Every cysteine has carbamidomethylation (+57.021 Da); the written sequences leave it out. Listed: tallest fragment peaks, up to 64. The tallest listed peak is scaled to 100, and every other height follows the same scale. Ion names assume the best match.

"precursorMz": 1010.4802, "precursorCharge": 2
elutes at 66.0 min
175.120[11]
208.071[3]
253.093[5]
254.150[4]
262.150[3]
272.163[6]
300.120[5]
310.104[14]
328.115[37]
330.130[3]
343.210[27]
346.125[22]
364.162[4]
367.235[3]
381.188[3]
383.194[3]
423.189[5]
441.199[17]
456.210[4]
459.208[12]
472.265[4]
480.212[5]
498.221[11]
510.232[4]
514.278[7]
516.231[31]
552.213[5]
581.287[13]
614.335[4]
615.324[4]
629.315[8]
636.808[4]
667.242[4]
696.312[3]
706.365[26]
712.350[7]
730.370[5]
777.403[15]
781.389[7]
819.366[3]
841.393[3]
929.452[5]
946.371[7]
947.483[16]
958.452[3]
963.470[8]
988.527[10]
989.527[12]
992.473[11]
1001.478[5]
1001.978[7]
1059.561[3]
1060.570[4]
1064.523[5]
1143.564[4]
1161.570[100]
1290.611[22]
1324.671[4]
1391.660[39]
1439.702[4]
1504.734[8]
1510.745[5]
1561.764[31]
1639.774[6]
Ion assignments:
175.120 → y1+
343.210 → y3+
706.365 → y6+
777.403 → y7+
963.470 → y9+
1064.523 → y10+
1161.570 → y11+
581.287 → y11++
1290.611 → y12+
1391.660 → y13+
1504.734 → y14+
1561.764 → y15+
781.389 → y15++
346.125 → b3+
459.208 → b4+
516.231 → b5+
629.315 → b6+
730.370 → b7+
1143.564 → y11-H2O+
636.808 → y12-H2O++
328.115 → b3-H2O+
441.199 → b4-H2O+
498.221 → b5-H2O+
712.350 → b7-H2O+
841.393 → b8-H2O+
1001.478 → precursor-H2O++
1001.978 → precursor-NH3++
254.150 → TIG-H2O internal
272.163 → TIG internal
364.162 → PHE internal
456.210 → PTGEA internal
Match: (ac)-DSTIGLTEPTGEAPHEPAR, probability 0.85; or anything else, probability 0.15
PTMs: acetylation on the N-terminus | Formula: C85H134N24O33 | Precursor error: -4.3 ppm | Share of listed intensity explained: 74% | Organism: Bombyx mori

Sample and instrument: Species sampled: Bombyx mori. Conditions of this sample: material: whole animal; time: pupa, day 3 post-pupation; stage: pupa. Proteins were digested with trypsin. MS/MS on Orbitrap Exploris 480, fragmentation by HCD.